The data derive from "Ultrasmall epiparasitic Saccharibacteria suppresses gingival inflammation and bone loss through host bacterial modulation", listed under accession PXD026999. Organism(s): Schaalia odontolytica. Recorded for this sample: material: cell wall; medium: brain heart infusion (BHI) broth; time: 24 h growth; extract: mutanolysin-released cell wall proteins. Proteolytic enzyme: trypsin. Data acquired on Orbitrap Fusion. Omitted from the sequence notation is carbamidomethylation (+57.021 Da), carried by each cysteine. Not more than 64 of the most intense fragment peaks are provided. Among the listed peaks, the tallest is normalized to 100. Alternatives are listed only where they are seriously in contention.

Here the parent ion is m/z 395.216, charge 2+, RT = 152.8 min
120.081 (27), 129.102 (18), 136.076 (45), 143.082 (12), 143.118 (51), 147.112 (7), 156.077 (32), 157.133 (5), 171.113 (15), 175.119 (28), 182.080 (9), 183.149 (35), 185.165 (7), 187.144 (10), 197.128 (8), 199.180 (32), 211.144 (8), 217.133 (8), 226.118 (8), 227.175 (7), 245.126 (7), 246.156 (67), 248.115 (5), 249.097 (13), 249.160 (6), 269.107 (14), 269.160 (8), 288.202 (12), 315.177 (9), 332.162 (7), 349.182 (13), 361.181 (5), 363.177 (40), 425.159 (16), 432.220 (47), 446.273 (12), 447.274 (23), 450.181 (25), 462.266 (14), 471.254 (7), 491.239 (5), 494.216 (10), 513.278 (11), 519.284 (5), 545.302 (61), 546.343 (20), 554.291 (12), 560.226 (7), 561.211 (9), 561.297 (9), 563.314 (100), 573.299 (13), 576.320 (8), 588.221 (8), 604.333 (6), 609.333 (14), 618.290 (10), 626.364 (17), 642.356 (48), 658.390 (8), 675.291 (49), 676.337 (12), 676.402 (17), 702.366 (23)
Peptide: FPIADAR
Posterior probability: 0.99
Intensity explained: 25%
Backbone bonds with an ion: 6 of 6
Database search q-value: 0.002
Assignments:
120.081 27 immonium F
129.102 18 none
136.076 45 none
143.082 12 none
143.118 51 none
147.112 7 none
156.077 32 none
157.133 5 none
171.113 15 none
175.119 28 y1
182.080 9 none
183.149 35 none
185.165 7 none
187.144 10 none
197.128 8 none
199.180 32 none
211.144 8 none
217.133 8 a2
226.118 8 none
227.175 7 none
245.126 7 b2
246.156 67 y2
248.115 5 none
249.097 13 none
249.160 6 none
269.107 14 none
269.160 8 none
288.202 12 none
315.177 9 none
332.162 7 none
349.182 13 none
361.181 5 y3
363.177 40 none
425.159 16 none
432.220 47 y4
446.273 12 none
447.274 23 none
450.181 25 none
462.266 14 none
471.254 7 none
491.239 5 none
494.216 10 none
513.278 11 none
519.284 5 none
545.302 61 y5
546.343 20 none
554.291 12 none
560.226 7 none
561.211 9 none
561.297 9 none
563.314 100 none
573.299 13 none
576.320 8 none
588.221 8 none
604.333 6 none
609.333 14 none
618.290 10 none
626.364 17 none
642.356 48 y6
658.390 8 none
675.291 49 none
676.337 12 none
676.402 17 none
702.366 23 none